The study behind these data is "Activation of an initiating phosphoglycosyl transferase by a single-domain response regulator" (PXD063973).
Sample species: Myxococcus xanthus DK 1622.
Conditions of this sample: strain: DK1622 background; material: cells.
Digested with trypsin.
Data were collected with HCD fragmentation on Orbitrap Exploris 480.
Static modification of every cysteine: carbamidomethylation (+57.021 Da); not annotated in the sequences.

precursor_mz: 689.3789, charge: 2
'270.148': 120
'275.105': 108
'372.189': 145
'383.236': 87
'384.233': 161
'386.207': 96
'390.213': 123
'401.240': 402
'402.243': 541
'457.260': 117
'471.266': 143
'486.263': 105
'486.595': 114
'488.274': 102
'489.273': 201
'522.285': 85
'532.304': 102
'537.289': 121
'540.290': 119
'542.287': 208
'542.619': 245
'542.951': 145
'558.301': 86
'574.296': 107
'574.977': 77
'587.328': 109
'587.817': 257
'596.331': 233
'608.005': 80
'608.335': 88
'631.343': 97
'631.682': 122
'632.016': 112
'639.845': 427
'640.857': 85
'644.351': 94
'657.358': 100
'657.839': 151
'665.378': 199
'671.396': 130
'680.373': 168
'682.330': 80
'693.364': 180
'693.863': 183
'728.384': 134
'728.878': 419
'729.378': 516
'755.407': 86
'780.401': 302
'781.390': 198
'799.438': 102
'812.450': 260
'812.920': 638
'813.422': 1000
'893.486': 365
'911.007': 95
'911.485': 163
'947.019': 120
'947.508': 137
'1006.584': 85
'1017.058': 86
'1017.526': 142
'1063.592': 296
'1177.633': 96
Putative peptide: VSQGLLDKFGSAR [99%]
Modifications: none
Mass error: +1.5 ppm
Intensity explained: 28%
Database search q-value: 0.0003
Protein: Pyruvate dehydrogenase complex, E1 component, pyruvate dehydrogenase, beta subunit (pdhB, Q1D8Y7)
Taxon: Myxococcus xanthus
Observed mass: 1376.743 Da
Order not shown by the fragments: G10-R13
Annotation:
'270.148': 120 (none)
'275.105': 108 (none)
'372.189': 145 (b4)
'383.236': 87 (none)
'384.233': 161 (none)
'386.207': 96 (int SQGL)
'390.213': 123 (y4)
'401.240': 402 (none)
'402.243': 541 (none)
'457.260': 117 (none)
'471.266': 143 (none)
'486.263': 105 (b9-NH3(2+))
'486.595': 114 (none)
'488.274': 102 (none)
'489.273': 201 (none)
'522.285': 85 (none)
'532.304': 102 (y10(2+))
'537.289': 121 (y5)
'540.290': 119 (none)
'542.287': 208 (none)
'542.619': 245 (none)
'542.951': 145 (none)
'558.301': 86 (b11-NH3(2+))
'574.296': 107 (none)
'574.977': 77 (none)
'587.328': 109 (y11-H2O(2+))
'587.817': 257 (y11-NH3(2+))
'596.331': 233 (y11(2+))
'608.005': 80 (none)
'608.335': 88 (none)
'631.343': 97 (y12-NH3(2+))
'631.682': 122 (none)
'632.016': 112 (none)
'639.845': 427 (y12(2+))
'640.857': 85 (none)
'644.351': 94 (none)
'657.358': 100 (none)
'657.839': 151 (none)
'665.378': 199 (y6)
'671.396': 130 (none)
'680.373': 168 (precursor-H2O(2+))
'682.330': 80 (none)
'693.364': 180 (none)
'693.863': 183 (none)
'728.384': 134 (none)
'728.878': 419 (none)
'729.378': 516 (none)
'755.407': 86 (none)
'780.401': 302 (y7)
'781.390': 198 (none)
'799.438': 102 (none)
'812.450': 260 (none)
'812.920': 638 (none)
'813.422': 1000 (none)
'893.486': 365 (y8)
'911.007': 95 (none)
'911.485': 163 (none)
'947.019': 120 (none)
'947.508': 137 (none)
'1006.584': 85 (y9)
'1017.058': 86 (none)
'1017.526': 142 (none)
'1063.592': 296 (y10)
'1177.633': 96 (none)